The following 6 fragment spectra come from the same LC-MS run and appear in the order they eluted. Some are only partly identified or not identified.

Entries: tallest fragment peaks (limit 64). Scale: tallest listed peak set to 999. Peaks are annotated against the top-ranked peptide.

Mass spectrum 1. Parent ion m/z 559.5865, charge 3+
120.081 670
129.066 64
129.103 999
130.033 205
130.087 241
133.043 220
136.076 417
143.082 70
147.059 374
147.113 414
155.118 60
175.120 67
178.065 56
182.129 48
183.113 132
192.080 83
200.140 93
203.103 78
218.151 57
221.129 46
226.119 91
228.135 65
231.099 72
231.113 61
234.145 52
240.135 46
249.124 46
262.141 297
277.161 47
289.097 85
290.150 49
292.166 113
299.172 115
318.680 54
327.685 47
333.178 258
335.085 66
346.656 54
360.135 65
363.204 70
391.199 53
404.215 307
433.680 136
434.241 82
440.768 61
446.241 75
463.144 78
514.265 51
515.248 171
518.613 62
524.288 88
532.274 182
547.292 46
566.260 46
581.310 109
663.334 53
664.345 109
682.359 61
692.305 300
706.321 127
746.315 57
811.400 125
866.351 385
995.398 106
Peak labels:
* 120.081 = Imm-F
* 129.103 = y1-H2O
* 130.087 = y1-NH3
* 133.043 = Imm-C(cam)
* 136.076 = Imm-Y
* 143.082 = int(AA)
* 147.113 = y1
* 200.140 = int(KA)
* 203.103 = int(TE-CO)
* 221.129 = int(FT-CO)
* 231.099 = int(TE)
* 231.113 = int(FT-H2O)
* 249.124 = int(FT)
* 262.141 = y2
* 289.097 = int(C(cam)Q)
* 290.150 = int(AAF)
* 292.166 = b2
* 333.178 = y3
* 335.085 = int(C(pam)C(cam))
* 346.656 = y6^2+
* 360.135 = int(C(cam)QA)
* 363.204 = b3
* 391.199 = int(AAFT)
* 404.215 = y4
* 433.680 = y7^2+
* 434.241 = b4
* 463.144 = int(C(pam)C(cam)Q)
* 514.265 = y5-H2O
* 515.248 = y5-NH3
* 532.274 = y5
* 581.310 = b5
* 664.345 = b6-H2O
* 682.359 = b6
* 692.305 = y6
* 811.400 = b7
* 866.351 = y7
* 995.398 = y8
Proposed sequence: YKAAFTEC(pam)C(cam)QAADK, high

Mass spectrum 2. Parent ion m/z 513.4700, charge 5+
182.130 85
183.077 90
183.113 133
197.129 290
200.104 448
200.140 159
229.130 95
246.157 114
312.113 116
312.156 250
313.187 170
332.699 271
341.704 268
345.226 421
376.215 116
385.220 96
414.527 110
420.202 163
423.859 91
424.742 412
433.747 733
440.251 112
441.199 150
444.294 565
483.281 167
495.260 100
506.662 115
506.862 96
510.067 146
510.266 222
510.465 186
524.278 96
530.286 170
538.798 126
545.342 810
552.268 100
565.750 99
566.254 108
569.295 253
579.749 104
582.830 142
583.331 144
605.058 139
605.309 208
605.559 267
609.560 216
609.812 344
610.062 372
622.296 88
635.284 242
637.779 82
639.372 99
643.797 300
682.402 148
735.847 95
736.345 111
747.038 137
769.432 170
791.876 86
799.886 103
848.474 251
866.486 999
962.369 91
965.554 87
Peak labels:
* 197.129 = int(PV)
* 200.104 = int(AQ)
* 229.130 = y2-NH3
* 246.157 = y2
* 312.156 = int(PVD)
* 313.187 = int(LAQ)
* 332.699 = y6-H2O^2+
* 341.704 = y6^2+
* 345.226 = y3
* 376.215 = y7-H2O^2+
* 385.220 = y7^2+
* 424.742 = y8-H2O^2+
* 433.747 = y8^2+
* 440.251 = b4
* 441.199 = int(PVDE)
* 444.294 = y4
* 483.281 = y9^2+
* 510.067 = precursor-NH3^5+
* 510.266 = precursor-NH3^5+ iso1
* 510.465 = precursor-NH3^5+ iso2
* 538.798 = y10-NH3^2+
* 545.342 = y5
* 552.268 = b5-NH3
* 569.295 = b5
* 582.830 = y11^2+
* 583.331 = y11^2+ iso1
* 635.284 = b10-NH3^2+
* 639.372 = y12^2+
* 643.797 = b10^2+
* 682.402 = y6
* 747.038 = y19^3+
* 769.432 = y7
* 799.886 = b13^2+
* 848.474 = y8-H2O
* 866.486 = y8
* 965.554 = y9
Proposed sequence: KPVDEYKD(me)C(cam)HLAQVPSHTVVAR, low / KPVDEYK(me)DC(cam)HLAQVPSHTVVAR, very low
Localization is not certain.

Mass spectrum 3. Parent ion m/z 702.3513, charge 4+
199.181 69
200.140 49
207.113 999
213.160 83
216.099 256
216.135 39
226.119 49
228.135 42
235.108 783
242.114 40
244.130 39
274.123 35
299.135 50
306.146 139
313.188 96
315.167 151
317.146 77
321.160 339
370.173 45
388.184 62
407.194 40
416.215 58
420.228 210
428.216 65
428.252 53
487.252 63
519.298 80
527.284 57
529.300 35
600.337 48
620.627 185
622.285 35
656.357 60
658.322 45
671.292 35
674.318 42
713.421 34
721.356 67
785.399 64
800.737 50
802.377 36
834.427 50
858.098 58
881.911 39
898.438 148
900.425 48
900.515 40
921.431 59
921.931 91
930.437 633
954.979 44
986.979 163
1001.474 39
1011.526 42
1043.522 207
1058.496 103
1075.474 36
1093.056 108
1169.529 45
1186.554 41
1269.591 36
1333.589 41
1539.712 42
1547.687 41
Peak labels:
* 200.140 = int(QV-CO)
* 207.113 = a2
* 213.160 = int(VL)
* 216.099 = int(SQ)
* 216.135 = int(SK)
* 228.135 = int(QV)
* 235.108 = b2
* 244.130 = int(KD)
* 274.123 = int(VC(pam))
* 299.135 = int(TSQ-H2O)
* 306.146 = b3
* 313.188 = int(PSK)
* 315.167 = int(SQV)
* 317.146 = int(TSQ)
* 321.160 = y2
* 388.184 = int(ATSQ)
* 407.194 = b4
* 416.215 = int(TSQV)
* 420.228 = y3
* 428.216 = int(PSKD)
* 428.252 = int(SQVL)
* 519.298 = y4
* 527.284 = int(PSKDV)
* 620.627 = y16^3+
* 622.285 = b6
* 656.357 = y5
* 658.322 = y17^3+
* 674.318 = int(PSKDVM(ox))
* 721.356 = b7
* 785.399 = y6
* 800.737 = y21^3+
* 858.098 = y23^3+
* 881.911 = y15^2+
* 898.438 = y16-CH4SO^2+
* 900.425 = y7
* 921.431 = y16-H2O^2+
* 921.931 = y16-NH3^2+
* 930.437 = y16^2+
* 954.979 = y17-CH4SO^2+
* 986.979 = y17^2+
* 1001.474 = y8
* 1011.526 = y18-CH4SO^2+
* 1043.522 = y18^2+
* 1058.496 = y9
* 1093.056 = y19^2+
* 1169.529 = y10-NH3
* 1186.554 = y10
* 1269.591 = y11-CH4SO
* 1333.589 = y11
* 1547.687 = y13
Proposed sequence: YAATSQVLLPSKDVM(ox)QGTDEHVVC(pam)K, moderate

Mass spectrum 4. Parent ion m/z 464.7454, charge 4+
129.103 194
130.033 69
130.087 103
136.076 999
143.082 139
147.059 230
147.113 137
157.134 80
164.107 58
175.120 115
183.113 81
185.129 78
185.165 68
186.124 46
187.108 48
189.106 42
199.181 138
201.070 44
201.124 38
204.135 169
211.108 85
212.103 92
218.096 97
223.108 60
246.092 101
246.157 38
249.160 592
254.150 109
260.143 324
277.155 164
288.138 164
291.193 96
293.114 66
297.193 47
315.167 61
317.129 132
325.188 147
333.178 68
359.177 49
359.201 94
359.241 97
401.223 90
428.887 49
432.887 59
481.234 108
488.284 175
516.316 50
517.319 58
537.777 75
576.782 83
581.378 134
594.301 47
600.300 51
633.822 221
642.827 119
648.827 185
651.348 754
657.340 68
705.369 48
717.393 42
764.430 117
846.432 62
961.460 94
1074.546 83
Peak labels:
* 129.103 = y1-H2O
* 130.087 = y1-NH3
* 136.076 = Imm-Y
* 147.113 = y1
* 186.124 = y2-H2O
* 187.108 = y2-NH3
* 204.135 = y2
* 293.114 = b2
* 846.432 = b8
Proposed sequence: YEILAANAIPKGFM(ox)DGK as its M+2 isotope, very low / YEILAANAIP(ox)KGFMDGK as its M+2 isotope, very low
Localization is not certain.

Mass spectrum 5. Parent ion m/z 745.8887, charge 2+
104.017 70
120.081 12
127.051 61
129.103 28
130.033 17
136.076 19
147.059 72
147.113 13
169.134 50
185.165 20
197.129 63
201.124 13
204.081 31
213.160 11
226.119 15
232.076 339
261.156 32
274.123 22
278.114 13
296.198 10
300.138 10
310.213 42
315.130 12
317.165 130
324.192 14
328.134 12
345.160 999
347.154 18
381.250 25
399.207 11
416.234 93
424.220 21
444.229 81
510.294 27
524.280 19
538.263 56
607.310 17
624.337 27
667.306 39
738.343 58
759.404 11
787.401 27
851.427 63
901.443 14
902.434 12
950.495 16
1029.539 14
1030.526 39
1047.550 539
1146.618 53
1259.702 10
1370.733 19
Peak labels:
* 129.103 = y1-H2O
* 136.076 = Imm-Y
* 147.059 = a1
* 147.113 = y1
* 169.134 = int(VP-CO)
* 185.165 = int(LV-CO)
* 197.129 = int(VP)
* 204.081 = a2
* 213.160 = int(LV)
* 232.076 = b2
* 261.156 = y2
* 278.114 = int(NY)
* 296.198 = int(VPV)
* 310.213 = int(LVP)
* 315.130 = int(AEN)
* 317.165 = a3
* 345.160 = b3
* 381.250 = int(PVLA)
* 416.234 = a4
* 424.220 = y3
* 444.229 = b4
* 510.294 = int(PVLAE)
* 524.280 = y9^2+
* 538.263 = y4
* 624.337 = int(PVLAEN)
* 667.306 = y5
* 738.343 = y6
* 851.427 = y7
* 950.495 = y8
* 1029.539 = y9-H2O
* 1030.526 = y9-NH3
* 1047.550 = y9
* 1146.618 = y10
* 1259.702 = y11
Proposed sequence: C(pam)GLVPVLAENYNK, moderate

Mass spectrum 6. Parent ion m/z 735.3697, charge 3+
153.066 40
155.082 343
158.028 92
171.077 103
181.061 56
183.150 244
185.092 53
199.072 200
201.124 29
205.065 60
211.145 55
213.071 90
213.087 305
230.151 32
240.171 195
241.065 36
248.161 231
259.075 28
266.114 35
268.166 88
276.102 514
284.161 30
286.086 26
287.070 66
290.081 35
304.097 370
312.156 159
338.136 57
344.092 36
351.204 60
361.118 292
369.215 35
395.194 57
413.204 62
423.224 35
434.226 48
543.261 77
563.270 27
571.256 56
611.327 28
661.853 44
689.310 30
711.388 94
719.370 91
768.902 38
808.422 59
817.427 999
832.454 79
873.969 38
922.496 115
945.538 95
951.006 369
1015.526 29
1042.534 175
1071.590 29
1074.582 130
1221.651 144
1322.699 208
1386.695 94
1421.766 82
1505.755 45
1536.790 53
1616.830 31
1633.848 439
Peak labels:
* 155.082 = int(GP)
* 183.150 = int(PI-CO)
* 185.092 = int(PD-CO)
* 201.124 = int(VT)
* 211.145 = int(PI)
* 213.087 = int(PD)
* 230.151 = y2-H2O
* 248.161 = y2
* 268.166 = int(GPI)
* 276.102 = a2
* 286.086 = b2-H2O
* 304.097 = b2
* 312.156 = int(PDV)
* 361.118 = b3
* 413.204 = int(PDVT)
* 423.224 = int(PIPD)
* 434.226 = y4
* 543.261 = a5
* 563.270 = y5
* 571.256 = b5
* 611.327 = y10^2+
* 661.853 = y11^2+
* 711.388 = y12^2+
* 719.370 = y6
* 768.902 = y13^2+
* 808.422 = y14-H2O^2+
* 817.427 = y14^2+
* 832.454 = y7
* 873.969 = y15^2+
* 922.496 = y16^2+
* 945.538 = y8
* 951.006 = y17^2+
* 1015.526 = y18^2+
* 1074.582 = y9
* 1221.651 = y10
* 1322.699 = y11
* 1421.766 = y12
* 1536.790 = y13
* 1616.830 = y14-NH3
* 1633.848 = y14
Proposed sequence: C(pam)EGPIPDVTFELLREGETK, high

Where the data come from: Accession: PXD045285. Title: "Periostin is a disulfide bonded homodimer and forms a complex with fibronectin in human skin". Species sampled: Homo sapiens. Recorded for this sample: material: pulmonary fibroblasts; fraction: gel band 7; extract: silver-stained gel band, in-gel tryptic digest. Proteins were subjected to digestion with trypsin. Peptides were fragmented with HCD and the spectra were recorded on Orbitrap Eclipse.